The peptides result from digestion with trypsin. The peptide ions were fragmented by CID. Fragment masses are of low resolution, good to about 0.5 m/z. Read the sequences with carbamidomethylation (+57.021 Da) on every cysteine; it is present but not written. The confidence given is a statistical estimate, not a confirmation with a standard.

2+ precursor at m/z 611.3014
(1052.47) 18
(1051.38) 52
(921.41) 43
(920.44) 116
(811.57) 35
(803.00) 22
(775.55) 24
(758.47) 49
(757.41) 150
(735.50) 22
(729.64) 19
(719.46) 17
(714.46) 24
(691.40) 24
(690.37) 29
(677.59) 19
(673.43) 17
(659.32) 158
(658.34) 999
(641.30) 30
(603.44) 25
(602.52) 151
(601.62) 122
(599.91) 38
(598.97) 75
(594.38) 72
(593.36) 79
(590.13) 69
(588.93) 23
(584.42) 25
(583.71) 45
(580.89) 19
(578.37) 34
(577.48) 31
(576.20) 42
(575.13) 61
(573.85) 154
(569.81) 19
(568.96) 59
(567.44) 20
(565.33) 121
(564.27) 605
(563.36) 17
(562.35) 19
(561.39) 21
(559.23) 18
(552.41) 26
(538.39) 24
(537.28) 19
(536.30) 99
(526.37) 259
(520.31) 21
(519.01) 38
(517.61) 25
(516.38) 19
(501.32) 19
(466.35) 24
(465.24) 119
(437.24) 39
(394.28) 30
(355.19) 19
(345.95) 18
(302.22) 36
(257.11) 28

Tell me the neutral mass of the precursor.
It is 1220.588 Da, since (m/z − 1.00728) × 2 gives that value.

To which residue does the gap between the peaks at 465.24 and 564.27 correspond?
The spacing of 99.03 matches valine (V), whose residue mass is 99.07.

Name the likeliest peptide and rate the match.
AVMYVPGNDQK
Confidence: almost certain

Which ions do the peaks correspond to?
{"561.39": "y5", "658.34": "y6", "757.41": "y7", "920.44": "y8", "526.37": "y9++", "302.22": "b3", "465.24": "b4", "564.27": "b5", "257.11": "y2-H2O", "641.30": "y6-NH3", "437.24": "a4", "536.30": "a5", "690.37": "a7", "602.52": "prec-H2O++", "466.35": "b4 iso1", "565.33": "b5 iso1", "659.32": "y6 iso1", "758.47": "y7 iso1", "921.41": "y8 iso1"}

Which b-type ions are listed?
b3, b4 and b5.

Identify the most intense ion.
For m/z 658.34, the assignment is y6: the last 6 residues (PGNDQK), charge 1+.